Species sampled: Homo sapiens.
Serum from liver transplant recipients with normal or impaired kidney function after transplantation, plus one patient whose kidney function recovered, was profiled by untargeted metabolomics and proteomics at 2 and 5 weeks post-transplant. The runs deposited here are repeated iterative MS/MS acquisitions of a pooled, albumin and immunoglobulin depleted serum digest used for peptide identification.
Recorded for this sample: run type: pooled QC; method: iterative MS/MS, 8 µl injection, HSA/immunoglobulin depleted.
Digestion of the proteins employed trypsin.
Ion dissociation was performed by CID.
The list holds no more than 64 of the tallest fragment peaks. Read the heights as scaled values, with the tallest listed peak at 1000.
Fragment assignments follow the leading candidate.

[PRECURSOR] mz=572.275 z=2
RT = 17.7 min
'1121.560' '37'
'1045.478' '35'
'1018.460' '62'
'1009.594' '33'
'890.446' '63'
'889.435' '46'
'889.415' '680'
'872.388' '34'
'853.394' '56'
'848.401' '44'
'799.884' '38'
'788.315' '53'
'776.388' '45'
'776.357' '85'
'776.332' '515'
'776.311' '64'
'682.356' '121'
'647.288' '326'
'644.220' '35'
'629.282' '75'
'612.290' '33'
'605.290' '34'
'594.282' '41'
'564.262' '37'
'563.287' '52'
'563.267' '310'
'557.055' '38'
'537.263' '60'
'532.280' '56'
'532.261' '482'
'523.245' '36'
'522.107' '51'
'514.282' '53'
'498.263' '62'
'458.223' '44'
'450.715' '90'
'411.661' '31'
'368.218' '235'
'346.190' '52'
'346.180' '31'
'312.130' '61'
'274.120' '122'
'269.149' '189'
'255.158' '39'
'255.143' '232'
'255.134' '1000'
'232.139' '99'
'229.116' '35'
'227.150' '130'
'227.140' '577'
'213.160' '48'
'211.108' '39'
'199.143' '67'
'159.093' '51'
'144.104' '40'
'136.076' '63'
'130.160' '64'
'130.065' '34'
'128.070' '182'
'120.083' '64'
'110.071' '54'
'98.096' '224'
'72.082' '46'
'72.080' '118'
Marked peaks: 255.134 b2+ | 889.415 y7+ | 227.140 a2+ | 776.332 y6+ | 532.261 y4+ | 647.288 y5+ | 563.267 precursor-H2O++ | 368.218 b3+ | 98.096 a1+ | 72.080 imm. V | 232.139 y2+ | 629.282 y5-H2O+ | 1018.460 y8+ | 159.093 imm. W | 594.282 b5-H2O+ | 872.388 y7-NH3+ | 612.290 b5+ | 346.180 y3+
ID: (+26)-VELEDWNGR [probable, 85%]; alternatively something unlisted [outside chance, 15%]
Modified residues: an acetaldehyde adduct on the N-terminus; Share of listed intensity explained: 62%; Bonds covered: 7 of 8; Organism: Homo sapiens; Precursor neutral mass: 1142.535 Da; Order taken from the database: G8-R9